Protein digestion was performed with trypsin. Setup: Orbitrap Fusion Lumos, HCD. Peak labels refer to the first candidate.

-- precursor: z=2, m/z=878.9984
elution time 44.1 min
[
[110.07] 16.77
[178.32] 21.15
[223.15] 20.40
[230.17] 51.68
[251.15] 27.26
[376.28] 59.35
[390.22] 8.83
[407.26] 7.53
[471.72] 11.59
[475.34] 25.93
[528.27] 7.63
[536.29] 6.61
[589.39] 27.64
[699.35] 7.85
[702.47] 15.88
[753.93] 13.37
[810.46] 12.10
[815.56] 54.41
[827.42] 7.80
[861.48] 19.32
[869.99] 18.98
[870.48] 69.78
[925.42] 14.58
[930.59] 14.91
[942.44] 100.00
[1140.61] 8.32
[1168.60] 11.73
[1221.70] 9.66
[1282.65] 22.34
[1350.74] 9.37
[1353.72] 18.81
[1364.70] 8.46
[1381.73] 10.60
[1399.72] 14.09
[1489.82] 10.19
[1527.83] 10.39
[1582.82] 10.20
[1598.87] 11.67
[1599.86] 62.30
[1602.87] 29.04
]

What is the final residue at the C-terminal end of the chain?
Lysine, K.

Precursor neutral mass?
1755.982 Da = 2 × (m/z − 1.00728).

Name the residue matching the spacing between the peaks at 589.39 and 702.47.
The spacing comes out at 113.08. That corresponds to leucine or isoleucine (L/I), residue mass 113.08.

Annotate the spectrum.
942.44,b7
870.48,precursor-NH3 2+
376.28,y1
815.56,y5
230.17,whole tag
589.39,y3
251.15,b2
475.34,y2
1282.65,b10
223.15,a2
869.99,precursor-H2O 2+
1353.72,a11
110.07,H immonium
702.47,y4
930.59,y6
925.42,b7-NH3
753.93,y10 2+
810.46,y11 2+
1168.60,b9
471.72,b7 2+
1381.73,b11
1489.82,y10-NH3
1221.70,y8
1350.74,y9
390.22,b3-NH3
1364.70,b11-NH3
1140.61,a9
699.35,b5
827.42,b6
528.27,b8 2+
407.26,b3
536.29,b4

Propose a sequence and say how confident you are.
HLREYQDLLNVK[+229.1629] (very high, 99%)